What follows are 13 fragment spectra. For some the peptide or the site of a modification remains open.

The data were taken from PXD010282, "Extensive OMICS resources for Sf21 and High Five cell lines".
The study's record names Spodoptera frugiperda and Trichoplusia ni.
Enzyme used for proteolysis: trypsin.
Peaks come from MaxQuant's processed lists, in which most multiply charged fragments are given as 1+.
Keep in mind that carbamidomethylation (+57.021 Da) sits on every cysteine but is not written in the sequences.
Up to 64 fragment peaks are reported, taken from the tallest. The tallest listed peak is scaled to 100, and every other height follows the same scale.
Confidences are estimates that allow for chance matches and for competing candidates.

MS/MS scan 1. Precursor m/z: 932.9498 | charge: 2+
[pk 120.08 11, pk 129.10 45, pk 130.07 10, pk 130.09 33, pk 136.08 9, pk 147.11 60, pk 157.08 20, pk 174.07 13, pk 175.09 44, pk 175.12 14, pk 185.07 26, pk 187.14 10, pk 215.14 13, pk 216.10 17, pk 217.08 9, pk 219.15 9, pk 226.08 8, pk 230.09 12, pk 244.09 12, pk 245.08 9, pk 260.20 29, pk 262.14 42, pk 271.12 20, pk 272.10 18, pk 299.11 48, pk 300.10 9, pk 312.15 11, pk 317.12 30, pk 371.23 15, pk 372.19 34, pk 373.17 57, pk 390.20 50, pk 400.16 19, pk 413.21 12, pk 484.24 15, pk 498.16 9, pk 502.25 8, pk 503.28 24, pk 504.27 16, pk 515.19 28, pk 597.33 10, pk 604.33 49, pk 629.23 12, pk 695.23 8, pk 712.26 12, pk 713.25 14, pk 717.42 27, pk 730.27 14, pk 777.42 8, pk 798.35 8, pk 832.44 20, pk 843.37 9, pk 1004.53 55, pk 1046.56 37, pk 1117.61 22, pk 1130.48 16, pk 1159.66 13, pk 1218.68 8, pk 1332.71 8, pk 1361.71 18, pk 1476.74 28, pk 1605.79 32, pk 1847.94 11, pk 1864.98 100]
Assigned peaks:
147.11 y1
262.14 y2
390.20 y3
503.28 y4
604.33 y5
717.42 y6
832.44 y7
1004.53 y9
1117.61 y10
1332.71 y12
317.12 b2
129.10 y1-H2O
130.09 y1-NH3
372.19 y3-H2O
373.17 y3-NH3
299.11 b2-H2O
300.10 b2-NH3
400.16 b3-H2O
515.19 b4-H2O
629.23 b5-H2O
843.37 b7-H2O
1130.48 b10-H2O
175.09 a1
187.14 int(TL-CO)
215.14 int(TL)
216.10 int(NT)
217.08 int(TD)
244.09 int(QD)
Leading candidate: W[Oxidation]NTDNTLATDITIQDK [75%]; else something else [25%]
Observed mass: 1863.885 Da

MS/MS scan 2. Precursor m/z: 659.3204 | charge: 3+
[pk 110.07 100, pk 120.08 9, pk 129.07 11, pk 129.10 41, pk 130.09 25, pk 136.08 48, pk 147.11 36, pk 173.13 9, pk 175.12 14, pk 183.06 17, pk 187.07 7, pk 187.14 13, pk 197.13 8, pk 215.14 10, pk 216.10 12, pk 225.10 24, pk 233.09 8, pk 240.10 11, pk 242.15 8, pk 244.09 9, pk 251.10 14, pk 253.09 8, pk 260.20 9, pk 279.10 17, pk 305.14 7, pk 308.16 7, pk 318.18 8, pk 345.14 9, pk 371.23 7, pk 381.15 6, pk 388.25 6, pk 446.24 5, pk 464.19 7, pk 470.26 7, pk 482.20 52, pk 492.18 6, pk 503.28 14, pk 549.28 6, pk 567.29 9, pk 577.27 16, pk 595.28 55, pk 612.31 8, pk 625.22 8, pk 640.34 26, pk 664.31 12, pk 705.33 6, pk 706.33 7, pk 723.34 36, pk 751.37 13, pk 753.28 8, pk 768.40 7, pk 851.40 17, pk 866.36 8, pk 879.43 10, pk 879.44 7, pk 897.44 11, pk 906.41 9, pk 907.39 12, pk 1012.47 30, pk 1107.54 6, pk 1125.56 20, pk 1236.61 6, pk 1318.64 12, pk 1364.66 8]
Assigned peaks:
147.11 y1
260.20 y2
388.25 y3
503.28 y4
640.34 y5
768.40 y6
897.44 y7
1012.47 y8
1125.56 y9
225.10 b2
482.20 b4
595.28 b5
723.34 b6
851.40 b7
129.10 y1-H2O
130.09 y1-NH3
371.23 y3-NH3
751.37 y6-NH3
879.43 y7-H2O
1107.54 y9-H2O
1364.66 y11-NH3
464.19 b4-H2O
233.09 b4-NH3^2+
577.27 b5-H2O
705.33 b6-H2O
906.41 b15-H2O^2+
567.29 a5
216.10 int(SQ)
242.15 int(LQ)
244.09 int(DQ)
253.09 int(HD)
345.14 int(SQE)
110.07 immonium H
Leading candidate: HSQELQQLN[Deamidated]EQHDQLK [99%]
Cleavages seen: 13 of 15
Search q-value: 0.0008
Observed mass: 1974.939 Da
Stretches of unproven order: H1-S2, Q3-E4

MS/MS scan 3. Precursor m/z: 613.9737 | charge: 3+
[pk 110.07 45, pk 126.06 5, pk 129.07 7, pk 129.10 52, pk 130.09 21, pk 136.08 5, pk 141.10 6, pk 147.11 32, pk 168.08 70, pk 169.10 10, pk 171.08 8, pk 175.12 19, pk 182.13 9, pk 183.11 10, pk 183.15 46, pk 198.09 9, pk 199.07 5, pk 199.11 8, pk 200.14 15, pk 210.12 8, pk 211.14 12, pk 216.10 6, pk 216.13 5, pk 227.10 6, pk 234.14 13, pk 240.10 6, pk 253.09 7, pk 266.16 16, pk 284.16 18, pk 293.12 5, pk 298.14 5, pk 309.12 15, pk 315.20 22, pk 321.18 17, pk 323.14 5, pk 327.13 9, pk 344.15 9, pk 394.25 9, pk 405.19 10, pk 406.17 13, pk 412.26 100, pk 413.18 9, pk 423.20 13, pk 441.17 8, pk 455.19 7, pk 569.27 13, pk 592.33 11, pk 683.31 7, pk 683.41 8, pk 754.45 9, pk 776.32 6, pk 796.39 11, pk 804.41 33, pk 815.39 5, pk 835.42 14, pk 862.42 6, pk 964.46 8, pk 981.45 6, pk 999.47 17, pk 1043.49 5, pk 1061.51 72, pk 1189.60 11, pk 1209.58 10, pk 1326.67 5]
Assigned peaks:
175.12 y1
835.42 y7
964.46 y8
1061.51 y9
1189.60 y10
1326.67 y11
815.39 y14^2+
211.14 b2
1043.49 y9-H2O
183.15 a2
441.17 int(TSDH)
110.07 immonium H
Leading candidate: PLTSDHKPESTTEIER [90%]
Cleavages seen: 7 of 15
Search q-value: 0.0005
Observed mass: 1838.899 Da
Stretches of unproven order: P1-L2, T3-D5, S10-E15

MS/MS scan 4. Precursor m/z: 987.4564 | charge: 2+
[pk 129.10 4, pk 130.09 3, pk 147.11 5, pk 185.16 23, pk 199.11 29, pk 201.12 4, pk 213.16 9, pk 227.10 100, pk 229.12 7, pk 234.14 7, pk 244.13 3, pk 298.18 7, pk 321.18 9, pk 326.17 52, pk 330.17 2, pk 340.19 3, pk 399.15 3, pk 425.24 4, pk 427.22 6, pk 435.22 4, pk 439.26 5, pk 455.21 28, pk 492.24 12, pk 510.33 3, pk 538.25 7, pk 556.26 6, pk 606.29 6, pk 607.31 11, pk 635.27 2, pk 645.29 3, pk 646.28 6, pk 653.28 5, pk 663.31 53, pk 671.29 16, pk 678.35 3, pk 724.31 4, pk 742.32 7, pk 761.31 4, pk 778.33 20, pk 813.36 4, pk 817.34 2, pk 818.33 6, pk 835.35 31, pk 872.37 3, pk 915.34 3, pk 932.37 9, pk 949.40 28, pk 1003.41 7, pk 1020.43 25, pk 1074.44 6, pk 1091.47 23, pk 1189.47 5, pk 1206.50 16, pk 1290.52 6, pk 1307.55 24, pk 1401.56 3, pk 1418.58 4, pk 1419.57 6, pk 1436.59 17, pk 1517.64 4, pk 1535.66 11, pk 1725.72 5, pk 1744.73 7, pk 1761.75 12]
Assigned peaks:
147.11 y1
234.14 y2
321.18 y3
435.22 y4
492.24 y5
606.29 y6
663.31 y7
778.33 y8
835.35 y9
949.40 y10
1020.43 y11
1091.47 y12
1206.50 y13
1307.55 y14
1436.59 y15
1535.66 y16
1761.75 y18
213.16 b2
439.26 b4
129.10 y1-H2O
130.09 y1-NH3
645.29 y7-H2O
646.28 y7-NH3
761.31 y8-NH3
817.34 y9-H2O
818.33 y9-NH3
932.37 y10-NH3
1003.41 y11-NH3
1074.44 y12-NH3
1189.47 y13-NH3
1290.52 y14-NH3
1418.58 y15-H2O
1419.57 y15-NH3
1517.64 y16-H2O
1744.73 y18-NH3
872.37 y18-H2O^2+
185.16 a2
199.11 int(PE-CO)
201.12 int(EV-CO)
227.10 int(PE)
229.12 int(EV)
326.17 int(PEV)
330.17 int(VET)
340.19 int(LPE)
455.21 int(PEVE)
556.26 int(PEVET)
671.29 int(PEVETD)
Leading candidate: VLPEVETDAANGN[Deamidated]GNGNSSK [99%]
Cleavages seen: 17 of 19
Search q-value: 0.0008
Source protein: Purine nucleoside phosphorylase (LOC118272792, A0A9R0EMQ3)
Observed mass: 1972.898 Da
Stretches of unproven order: V1-L2, P3-E4

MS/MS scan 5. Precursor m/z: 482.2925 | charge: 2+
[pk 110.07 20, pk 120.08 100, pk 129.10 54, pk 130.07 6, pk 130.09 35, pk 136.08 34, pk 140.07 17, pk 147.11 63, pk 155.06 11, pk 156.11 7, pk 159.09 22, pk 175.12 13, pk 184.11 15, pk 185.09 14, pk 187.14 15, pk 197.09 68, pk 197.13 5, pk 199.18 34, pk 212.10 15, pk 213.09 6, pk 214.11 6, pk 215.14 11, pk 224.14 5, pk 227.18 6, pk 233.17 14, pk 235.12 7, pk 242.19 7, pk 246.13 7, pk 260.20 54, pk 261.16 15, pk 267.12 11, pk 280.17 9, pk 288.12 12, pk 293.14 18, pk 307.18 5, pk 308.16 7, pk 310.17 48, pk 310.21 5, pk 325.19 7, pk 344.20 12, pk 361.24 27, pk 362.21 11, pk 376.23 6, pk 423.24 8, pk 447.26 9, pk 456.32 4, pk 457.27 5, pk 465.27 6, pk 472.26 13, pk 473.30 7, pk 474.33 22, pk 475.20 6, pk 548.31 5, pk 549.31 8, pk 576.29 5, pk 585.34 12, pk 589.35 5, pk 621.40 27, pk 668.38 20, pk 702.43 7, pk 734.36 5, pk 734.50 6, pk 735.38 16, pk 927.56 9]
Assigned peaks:
147.11 y1
260.20 y2
361.24 y3
474.33 y4
621.40 y5
129.10 y1-H2O
130.09 y1-NH3
242.19 y2-H2O
456.32 y4-H2O
212.10 b2-H2O
213.09 b2-NH3
325.19 b3-H2O
472.26 b4-H2O
585.34 b5-H2O
344.20 int(TLF-H2O)
362.21 int(TLF)
120.08 immonium F
Leading candidate: QTLFLTLK [90%]
Cleavages seen: 5 of 7
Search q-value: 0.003
Observed mass: 962.570 Da
Stretches of unproven order: Q1-L3

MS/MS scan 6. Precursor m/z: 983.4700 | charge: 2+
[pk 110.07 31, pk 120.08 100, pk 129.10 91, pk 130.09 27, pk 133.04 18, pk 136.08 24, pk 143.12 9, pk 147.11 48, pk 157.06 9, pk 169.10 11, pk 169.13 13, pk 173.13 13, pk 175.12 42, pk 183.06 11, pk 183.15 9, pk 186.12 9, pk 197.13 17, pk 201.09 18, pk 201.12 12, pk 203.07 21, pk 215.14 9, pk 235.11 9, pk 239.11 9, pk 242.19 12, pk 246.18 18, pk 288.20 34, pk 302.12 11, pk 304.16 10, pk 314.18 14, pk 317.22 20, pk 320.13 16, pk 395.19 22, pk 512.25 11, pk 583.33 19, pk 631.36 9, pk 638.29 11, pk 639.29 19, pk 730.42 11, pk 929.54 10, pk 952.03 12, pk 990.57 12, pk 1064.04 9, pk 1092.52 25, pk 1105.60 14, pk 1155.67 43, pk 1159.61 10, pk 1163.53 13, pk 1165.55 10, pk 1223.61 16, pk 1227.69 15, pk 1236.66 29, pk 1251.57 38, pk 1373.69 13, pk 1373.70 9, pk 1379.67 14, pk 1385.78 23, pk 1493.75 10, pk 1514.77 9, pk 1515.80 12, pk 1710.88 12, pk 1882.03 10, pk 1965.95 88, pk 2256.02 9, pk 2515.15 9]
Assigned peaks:
175.12 y1
288.20 y2
631.36 y6
730.42 y7
990.57 y9
1105.60 y10
1373.70 y12
203.07 a2
110.07 immonium H
120.08 immonium F
Leading candidate: DDTNFHMDFIVAASNLR [80%]; else something else [20%]
Observed mass: 1964.925 Da

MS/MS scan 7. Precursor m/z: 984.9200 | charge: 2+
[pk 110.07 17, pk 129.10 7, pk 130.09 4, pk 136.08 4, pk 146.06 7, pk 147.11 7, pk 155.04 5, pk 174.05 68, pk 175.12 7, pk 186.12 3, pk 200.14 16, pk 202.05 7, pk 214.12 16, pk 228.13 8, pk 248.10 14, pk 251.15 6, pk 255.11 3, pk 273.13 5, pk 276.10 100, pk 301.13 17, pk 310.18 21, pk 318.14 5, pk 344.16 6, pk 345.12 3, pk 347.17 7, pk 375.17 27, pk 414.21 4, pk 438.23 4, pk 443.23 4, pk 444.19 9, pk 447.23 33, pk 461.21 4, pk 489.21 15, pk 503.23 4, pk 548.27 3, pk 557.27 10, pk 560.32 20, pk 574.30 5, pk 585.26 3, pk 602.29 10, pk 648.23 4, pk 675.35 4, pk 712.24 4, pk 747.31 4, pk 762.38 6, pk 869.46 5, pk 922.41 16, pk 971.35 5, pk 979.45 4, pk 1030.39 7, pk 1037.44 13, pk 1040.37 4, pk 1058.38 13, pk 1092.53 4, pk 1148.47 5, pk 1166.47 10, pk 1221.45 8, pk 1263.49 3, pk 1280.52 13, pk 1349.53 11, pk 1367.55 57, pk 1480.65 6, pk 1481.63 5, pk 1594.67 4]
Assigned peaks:
147.11 y1
310.18 y2
447.23 y3
560.32 y4
762.38 y6
922.41 y7
1037.44 y8
1166.47 y9
1280.52 y10
1367.55 y11
1480.65 y12
1594.67 y13
276.10 b2
375.17 b3
489.21 b4
602.29 b5
129.10 y1-H2O
130.09 y1-NH3
1148.47 y9-H2O
1263.49 y10-NH3
1349.53 y11-H2O
585.26 b5-NH3
248.10 a2
347.17 a3
461.21 a4
574.30 a5
186.12 int(VN-CO)
200.14 int(NI-CO)
214.12 int(VN)
228.13 int(NI)
251.15 int(LH)
301.13 int(HY)
318.14 int(W[Dioxidation]V)
414.21 int(LHY)
110.07 immonium H
136.08 immonium Y
Leading candidate: GW[Dioxidation]VNISNEDCSDLHYK [90%]
Cleavages seen: 13 of 15
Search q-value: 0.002
Observed mass: 1967.825 Da
Stretches of unproven order: G1-W2, S11-D12

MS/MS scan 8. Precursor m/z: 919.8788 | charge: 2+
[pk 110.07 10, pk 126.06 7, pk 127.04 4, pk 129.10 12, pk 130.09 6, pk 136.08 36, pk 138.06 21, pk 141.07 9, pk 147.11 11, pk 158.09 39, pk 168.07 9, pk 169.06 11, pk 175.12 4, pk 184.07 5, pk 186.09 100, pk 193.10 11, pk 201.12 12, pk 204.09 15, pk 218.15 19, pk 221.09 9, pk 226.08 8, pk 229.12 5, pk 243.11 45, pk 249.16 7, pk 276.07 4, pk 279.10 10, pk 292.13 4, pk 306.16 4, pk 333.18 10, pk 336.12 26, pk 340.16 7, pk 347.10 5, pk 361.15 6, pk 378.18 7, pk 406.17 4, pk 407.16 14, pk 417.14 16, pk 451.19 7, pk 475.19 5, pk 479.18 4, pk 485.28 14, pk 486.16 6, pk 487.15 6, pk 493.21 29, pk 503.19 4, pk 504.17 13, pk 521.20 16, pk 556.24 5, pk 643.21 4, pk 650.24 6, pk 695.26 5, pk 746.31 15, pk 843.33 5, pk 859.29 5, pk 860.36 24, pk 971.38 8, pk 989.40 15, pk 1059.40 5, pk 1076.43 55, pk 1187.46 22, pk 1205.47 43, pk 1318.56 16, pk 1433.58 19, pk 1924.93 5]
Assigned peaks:
147.11 y1
218.15 y2
333.18 y3
493.21 y4
746.31 y7
860.36 y8
989.40 y9
1076.43 y10
1205.47 y11
1318.56 y12
1433.58 y13
186.09 b2
243.11 b3
406.17 b4
521.20 b5
129.10 y1-H2O
130.09 y1-NH3
201.12 y2-NH3
475.19 y4-H2O
843.33 y8-NH3
971.38 y9-H2O
1059.40 y10-NH3
1187.46 y11-H2O
169.06 b2-NH3
226.08 b3-NH3
503.19 b5-H2O
504.17 b5-NH3
158.09 a2
378.18 a4
193.10 int(GY-CO)
221.09 int(GY)
229.12 int(DI)
276.07 int(CD)
279.10 int(YD)
292.13 int(AGY)
336.12 int(GYD)
347.10 int(CDA)
407.16 int(AGYD)
136.08 immonium Y
Leading candidate: NAGYDIESENN[Ammonia-loss]GVCDAK [65%]; else NAGYDIESEN[Ammonia-loss]NGVCDAK [5%]; else something else [30%]
Localization is not certain.
Observed mass: 1837.743 Da

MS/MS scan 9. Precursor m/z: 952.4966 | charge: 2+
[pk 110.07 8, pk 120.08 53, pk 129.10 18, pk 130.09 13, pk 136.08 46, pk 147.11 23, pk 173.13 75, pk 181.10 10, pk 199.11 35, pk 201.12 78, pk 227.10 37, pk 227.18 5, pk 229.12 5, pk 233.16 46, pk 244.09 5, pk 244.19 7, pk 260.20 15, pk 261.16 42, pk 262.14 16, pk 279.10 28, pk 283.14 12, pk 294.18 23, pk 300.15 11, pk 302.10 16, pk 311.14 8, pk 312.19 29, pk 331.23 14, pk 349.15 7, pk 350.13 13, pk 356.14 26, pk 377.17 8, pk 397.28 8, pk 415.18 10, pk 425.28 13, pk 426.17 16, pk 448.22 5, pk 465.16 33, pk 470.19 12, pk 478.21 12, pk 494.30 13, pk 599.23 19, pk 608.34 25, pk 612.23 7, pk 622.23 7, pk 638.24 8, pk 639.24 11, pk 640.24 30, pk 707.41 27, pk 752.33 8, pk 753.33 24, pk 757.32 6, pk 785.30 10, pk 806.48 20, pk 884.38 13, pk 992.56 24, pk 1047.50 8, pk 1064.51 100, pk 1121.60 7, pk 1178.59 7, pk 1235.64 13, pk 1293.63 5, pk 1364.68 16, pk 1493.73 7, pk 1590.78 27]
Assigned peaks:
147.11 y1
260.20 y2
331.23 y3
494.30 y4
608.34 y5
707.41 y6
806.48 y7
992.56 y8
1121.60 y9
1235.64 y10
1364.68 y11
1493.73 y12
1590.78 y13
201.12 b2
129.10 y1-H2O
130.09 y1-NH3
173.13 a2
349.15 int(NYA)
356.14 int(PEE)
448.22 int(VNYA)
470.19 int(PEEN)
599.23 int(PEENE)
136.08 immonium Y
Leading candidate: SILPEENEWVVNYALK [99%]
Cleavages seen: 14 of 15
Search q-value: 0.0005
Observed mass: 1902.979 Da
Stretches of unproven order: S1-I2

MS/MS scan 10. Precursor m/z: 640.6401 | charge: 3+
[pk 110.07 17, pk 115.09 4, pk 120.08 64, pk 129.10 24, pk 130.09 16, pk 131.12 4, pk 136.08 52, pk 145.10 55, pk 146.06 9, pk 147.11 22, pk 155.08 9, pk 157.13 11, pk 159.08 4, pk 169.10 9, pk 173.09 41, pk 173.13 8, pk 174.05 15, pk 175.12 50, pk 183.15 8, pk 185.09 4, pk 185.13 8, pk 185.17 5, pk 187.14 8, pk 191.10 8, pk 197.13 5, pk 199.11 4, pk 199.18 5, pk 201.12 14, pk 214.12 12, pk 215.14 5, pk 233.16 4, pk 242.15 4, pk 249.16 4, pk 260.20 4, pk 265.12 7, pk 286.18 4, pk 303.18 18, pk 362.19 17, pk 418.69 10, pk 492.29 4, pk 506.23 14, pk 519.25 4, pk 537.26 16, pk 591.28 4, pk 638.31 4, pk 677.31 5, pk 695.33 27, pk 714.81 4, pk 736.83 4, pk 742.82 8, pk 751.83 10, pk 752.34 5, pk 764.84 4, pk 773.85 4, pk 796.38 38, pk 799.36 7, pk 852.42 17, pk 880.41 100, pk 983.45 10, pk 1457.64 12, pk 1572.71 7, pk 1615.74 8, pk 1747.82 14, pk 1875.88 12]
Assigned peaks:
175.12 y1
537.26 y5
638.31 y6
695.33 y7
796.38 y8
1747.82 y17
173.09 b2
286.18 b3
880.41 b9
519.25 y5-H2O
773.85 y15-NH3^2+
155.08 b2-H2O
145.10 a2
852.42 a9
157.13 int(AI-CO)
159.08 int(TG)
185.13 int(AI)
187.14 int(LT-CO)
197.13 int(LT-H2O)
215.14 int(LT)
Leading candidate: TAIATAAIEMLTGTSSTSR and a calcium ion in place of two protons (+37.947 Da), position not fixed by the fragments [40%]; else something else [60%]
Observed mass: 1918.898 Da

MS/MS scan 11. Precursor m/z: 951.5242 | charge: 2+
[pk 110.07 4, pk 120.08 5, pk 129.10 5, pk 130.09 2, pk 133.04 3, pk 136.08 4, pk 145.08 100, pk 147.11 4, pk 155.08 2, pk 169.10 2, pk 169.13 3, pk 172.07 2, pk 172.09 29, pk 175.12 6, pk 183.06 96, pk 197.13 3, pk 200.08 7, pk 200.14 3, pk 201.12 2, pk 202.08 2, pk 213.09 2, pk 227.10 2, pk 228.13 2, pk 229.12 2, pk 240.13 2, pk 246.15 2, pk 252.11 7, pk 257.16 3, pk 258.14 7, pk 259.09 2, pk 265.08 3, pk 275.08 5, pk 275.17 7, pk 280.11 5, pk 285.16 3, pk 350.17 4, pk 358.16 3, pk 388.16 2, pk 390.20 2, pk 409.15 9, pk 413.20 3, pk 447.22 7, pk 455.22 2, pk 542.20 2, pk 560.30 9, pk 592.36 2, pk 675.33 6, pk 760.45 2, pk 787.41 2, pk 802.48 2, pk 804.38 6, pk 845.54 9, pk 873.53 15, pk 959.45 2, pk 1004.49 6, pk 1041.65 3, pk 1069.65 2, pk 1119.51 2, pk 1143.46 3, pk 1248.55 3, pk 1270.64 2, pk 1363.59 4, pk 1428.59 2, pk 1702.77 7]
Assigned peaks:
246.15 y2
169.10 b2
592.36 b6
760.45 b8
873.53 b9
1069.65 b11
228.13 y2-H2O
229.12 y2-NH3
845.54 a9
1041.65 a11
Leading candidate: APGRPLPAIPVSESLGNLN [80%]; else something else [20%]
Observed mass: 1901.034 Da

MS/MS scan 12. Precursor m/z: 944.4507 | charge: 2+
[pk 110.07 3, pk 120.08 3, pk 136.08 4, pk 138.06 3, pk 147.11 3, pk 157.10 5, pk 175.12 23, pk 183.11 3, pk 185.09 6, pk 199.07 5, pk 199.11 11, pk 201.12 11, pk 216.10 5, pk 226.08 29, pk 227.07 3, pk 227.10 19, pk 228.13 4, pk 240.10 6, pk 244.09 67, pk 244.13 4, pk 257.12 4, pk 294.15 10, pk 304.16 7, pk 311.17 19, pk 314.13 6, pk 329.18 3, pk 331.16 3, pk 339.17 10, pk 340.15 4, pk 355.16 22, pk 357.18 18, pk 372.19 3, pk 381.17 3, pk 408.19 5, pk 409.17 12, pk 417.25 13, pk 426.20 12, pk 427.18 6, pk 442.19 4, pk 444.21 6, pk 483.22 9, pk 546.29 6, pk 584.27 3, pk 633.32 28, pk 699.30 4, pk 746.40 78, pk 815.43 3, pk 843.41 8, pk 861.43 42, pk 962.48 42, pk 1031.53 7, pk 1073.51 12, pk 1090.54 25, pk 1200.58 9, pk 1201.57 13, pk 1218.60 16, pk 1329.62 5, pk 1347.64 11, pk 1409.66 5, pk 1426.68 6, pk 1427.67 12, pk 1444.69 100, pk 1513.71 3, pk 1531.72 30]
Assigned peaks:
175.12 y1
304.16 y2
417.25 y3
546.29 y4
633.32 y5
746.40 y6
861.43 y7
962.48 y8
1090.54 y9
1218.60 y10
1347.64 y11
1444.69 y12
1531.72 y13
244.09 b2
357.18 b3
444.21 b4
1073.51 y9-NH3
1200.58 y10-H2O
1201.57 y10-NH3
1329.62 y11-H2O
1426.68 y12-H2O
1427.67 y12-NH3
1513.71 y13-H2O
226.08 b2-H2O
227.07 b2-NH3
339.17 b3-H2O
340.15 b3-NH3
426.20 b4-H2O
427.18 b4-NH3
216.10 a2
329.18 a3
157.10 int(SP-CO)
183.11 int(IS-H2O)
185.09 int(SP)
199.11 int(PE-CO)
201.12 int(IS)
227.10 int(PE)
228.13 int(NI)
257.12 int(QQ)
314.13 int(SPE)
355.16 int(PEQ)
442.19 int(SPEQ)
483.22 int(PEQQ)
584.27 int(PEQQT)
699.30 int(PEQQTN[Deamidated])
Leading candidate: ENISPEQQTN[Deamidated]LSELER [99%]
Cleavages seen: 14 of 15
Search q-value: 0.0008
Observed mass: 1886.887 Da
Stretches of unproven order: E1-N2

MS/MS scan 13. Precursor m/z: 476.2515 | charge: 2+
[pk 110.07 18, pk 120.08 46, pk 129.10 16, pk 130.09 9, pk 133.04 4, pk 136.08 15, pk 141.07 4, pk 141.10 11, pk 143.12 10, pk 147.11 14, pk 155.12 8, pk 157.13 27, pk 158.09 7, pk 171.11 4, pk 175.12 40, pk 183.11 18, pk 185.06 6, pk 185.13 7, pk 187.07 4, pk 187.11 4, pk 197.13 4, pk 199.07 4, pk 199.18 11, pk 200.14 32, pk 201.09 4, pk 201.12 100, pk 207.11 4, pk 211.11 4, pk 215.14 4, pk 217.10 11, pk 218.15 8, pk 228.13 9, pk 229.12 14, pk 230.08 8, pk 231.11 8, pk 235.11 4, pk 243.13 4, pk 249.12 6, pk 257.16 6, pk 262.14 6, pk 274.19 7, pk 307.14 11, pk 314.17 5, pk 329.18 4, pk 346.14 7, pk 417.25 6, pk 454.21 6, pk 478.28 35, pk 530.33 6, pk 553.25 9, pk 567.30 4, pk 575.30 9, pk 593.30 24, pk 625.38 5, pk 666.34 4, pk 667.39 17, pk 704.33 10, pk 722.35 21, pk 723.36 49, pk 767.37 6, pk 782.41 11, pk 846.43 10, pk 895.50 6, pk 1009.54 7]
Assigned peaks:
147.11 y1
307.14 y2
454.21 y3
567.30 y4
767.37 y6
185.13 b2
129.10 y1-H2O
130.09 y1-NH3
157.13 a2
120.08 immonium F
133.04 immonium C(cam)
Leading candidate: AIAELFCK [80%]; else something else [20%]
Observed mass: 950.488 Da